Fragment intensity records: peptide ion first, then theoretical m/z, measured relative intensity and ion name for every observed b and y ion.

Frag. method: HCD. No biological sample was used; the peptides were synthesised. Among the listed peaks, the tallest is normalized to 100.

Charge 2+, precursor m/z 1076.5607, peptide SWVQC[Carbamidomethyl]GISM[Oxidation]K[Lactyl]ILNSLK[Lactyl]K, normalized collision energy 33
147.113:50 [y1]  274.119:100 [b2]  347.229:64 [y2]
373.187:41 [b3]  460.313:17 [y3]  547.345:24 [y4]
661.388:18 [y5]  774.472:52 [y6]  1321.740:28 [y10]

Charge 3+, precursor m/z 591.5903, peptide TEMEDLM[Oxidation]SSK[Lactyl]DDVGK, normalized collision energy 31
147.113:68 [y1]  152.105:1 [y3²⁺]  204.134:47 [y2]
231.098:100 [b2]  303.203:29 [y3]  362.138:13 [b3]
410.706:12 [y7²⁺]  418.230:28 [y4]  454.222:5 [y8²⁺]
491.181:8 [b4]  533.257:36 [y5]  606.208:54 [b5]
719.292:19 [b6]  733.373:28 [y6]  820.405:38 [y7]
836.358:2 [y14²⁺]  866.327:1 [b7]  907.437:100 [y8]
1054.472:15 [y9]  1282.583:7 [y11]

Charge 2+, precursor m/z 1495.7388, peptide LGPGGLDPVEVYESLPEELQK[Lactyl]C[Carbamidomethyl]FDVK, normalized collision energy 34
147.113:10 [y1]  246.181:41 [y2]  325.187:59 [b4]
361.208:12 [y3]  382.208:63 [b5]  495.293:42 [b6]
508.277:36 [y4]  610.320:100 [b7]  806.441:22 [b9]
935.483:45 [b10]  1034.552:26 [b11]

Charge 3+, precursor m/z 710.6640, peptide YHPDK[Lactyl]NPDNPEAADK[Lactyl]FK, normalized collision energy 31
147.113:100 [y1]  294.181:18 [y2]  301.130:95 [b2]
305.166:3 [y4²⁺]  489.251:67 [y8²⁺]  494.297:26 [y3]
513.209:2 [b4]  546.272:6 [y9²⁺]  609.324:16 [y4]
652.312:11 [y11²⁺]  680.361:65 [y5]  690.297:8 [b11²⁺]
713.325:9 [b5]  751.398:58 [y6]  827.368:98 [b6]
866.905:2 [y14²⁺]  880.441:42 [y7]  915.431:6 [y15²⁺]
977.494:46 [y8]  1091.537:12 [y9]  1153.491:19 [b9]

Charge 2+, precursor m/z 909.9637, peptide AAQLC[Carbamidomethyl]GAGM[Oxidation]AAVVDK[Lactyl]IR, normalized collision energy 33
143.081:19 [b2]  175.119:35 [y1]  271.140:100 [b3]
288.203:25 [y2]  384.224:25 [b4]  488.319:51 [y3]
601.276:9 [b6]  603.346:37 [y4]  702.414:52 [y5]
729.335:4 [b8]  801.483:38 [y6]  872.520:46 [y7]
943.557:52 [y8]  1090.593:9 [y9]  1147.614:48 [y10]
1218.651:11 [y11]  1275.673:48 [y12]

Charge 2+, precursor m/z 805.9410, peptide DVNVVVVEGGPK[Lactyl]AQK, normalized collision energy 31
147.113:28 [y1]  215.103:43 [b2]  275.171:8 [y2]
329.146:100 [b3]  346.208:13 [y3]  428.214:67 [b4]
527.282:39 [b5]  542.803:3 [y10²⁺]  626.351:19 [b6]
641.872:2 [y12²⁺]  643.377:16 [y5]  700.399:13 [y6]
725.419:1 [b7]  732.888:1 [b14²⁺]  757.420:31 [y7]
854.462:1 [b8]  886.463:38 [y8]  911.483:1 [b9]
985.531:60 [y9]  1065.557:1 [b11]  1084.600:47 [y10]
1183.668:45 [y11]  1282.737:20 [y12]  1396.779:2 [y13]

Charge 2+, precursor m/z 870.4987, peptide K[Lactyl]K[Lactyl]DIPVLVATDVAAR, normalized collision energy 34
175.119:5 [y1]  246.156:1 [y2]  317.193:1 [y3]
401.239:19 [b2]  416.262:8 [y4]  516.266:54 [b3]
531.289:2 [y5]  629.350:8 [b4]  632.336:2 [y6]
703.373:9 [y7]  802.442:7 [y8]  825.472:1 [b6]
915.526:7 [y9]  1014.594:4 [y10]  1111.647:100 [y11]
1224.731:7 [y12]  1339.758:22 [y13]  1539.874:2 [y14]

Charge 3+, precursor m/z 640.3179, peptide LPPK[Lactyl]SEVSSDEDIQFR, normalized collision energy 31
175.119:100 [y1]  211.144:17 [b2]  298.176:25 [b5²⁺]
308.197:4 [b3]  322.187:18 [y2]  412.232:6 [b7²⁺]
450.246:30 [y3]  455.748:4 [b8²⁺]  508.313:14 [b4]
548.749:6 [y9²⁺]  563.330:34 [y4]  595.345:6 [b5]
598.283:5 [y10²⁺]  678.357:86 [y5]  724.388:45 [b6]
735.354:4 [b13²⁺]  807.400:34 [y6]  823.456:29 [b7]
903.431:7 [y15²⁺]  910.488:1 [b8]  922.427:26 [y7]
997.520:3 [b9]  1009.458:14 [y8]  1096.491:14 [y9]
1112.547:15 [b10]  1356.617:3 [b12]

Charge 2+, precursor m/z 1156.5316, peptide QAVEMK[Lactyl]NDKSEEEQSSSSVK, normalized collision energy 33
147.113:81 [y1]  246.181:55 [y2]  333.213:72 [y3]
420.245:72 [y4]  507.277:81 [y5]  594.309:100 [y6]
722.368:51 [y7]  851.411:54 [y8]  980.453:42 [y9]
1092.502:26 [y19²⁺]  1196.528:51 [y11]  1332.610:66 [b11]

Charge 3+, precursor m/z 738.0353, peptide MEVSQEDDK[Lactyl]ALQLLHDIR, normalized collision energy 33
175.119:45 [y1]  261.090:100 [b2]  288.203:80 [y2]
360.159:10 [b3]  403.230:22 [y3]  540.289:43 [y4]
653.373:32 [y5]  754.907:11 [y12²⁺]  766.457:28 [y6]
819.428:20 [y13²⁺]  894.516:27 [y7]  926.974:22 [y15²⁺]
1007.600:37 [y8]  1078.637:43 [y9]

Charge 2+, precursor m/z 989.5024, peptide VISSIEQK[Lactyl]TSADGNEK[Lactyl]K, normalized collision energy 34
147.113:16 [y1]  213.160:58 [b2]  300.192:16 [b3]
347.229:46 [y2]  387.224:17 [b4]  476.271:10 [y3]
500.308:8 [b5]  590.314:10 [y4]  629.350:7 [b6]
647.336:84 [y5]  757.409:5 [b7]  762.363:49 [y6]
833.400:36 [y7]  920.432:75 [y8]  1021.480:100 [y9]
1221.596:55 [y10]  1349.654:10 [y11]  1478.697:44 [y12]
1591.781:10 [y13]  1765.845:12 [y15]

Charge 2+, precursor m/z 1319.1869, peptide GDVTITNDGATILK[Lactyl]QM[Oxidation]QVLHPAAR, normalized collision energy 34
175.119:27 [y1]  246.156:5 [y2]  272.124:8 [b3]
373.172:27 [b4]  414.246:100 [y4]  551.305:33 [y5]
664.389:18 [y6]  763.457:5 [y7]  816.373:4 [b8]
891.516:11 [y8]  1038.551:5 [y9]  1166.610:7 [y10]
1366.726:7 [y11]  1479.810:11 [y12]  1693.942:5 [y14]

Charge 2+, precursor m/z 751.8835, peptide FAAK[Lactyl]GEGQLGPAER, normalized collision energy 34
175.119:12 [y1]  219.113:26 [b2]  290.150:6 [b3]
304.162:3 [y2]  375.199:5 [y3]  472.251:14 [y4]
490.266:4 [b4]  529.273:35 [y5]  547.287:1 [b5]
607.312:4 [y11²⁺]  642.357:19 [y6]  642.831:1 [y12²⁺]
676.330:1 [b6]  733.352:1 [b7]  770.416:6 [y7]
827.437:35 [y8]  861.410:1 [b8]  956.480:17 [y9]
974.494:1 [b9]  1013.501:100 [y10]  1213.617:19 [y11]
1284.654:17 [y12]  1355.691:2 [y13]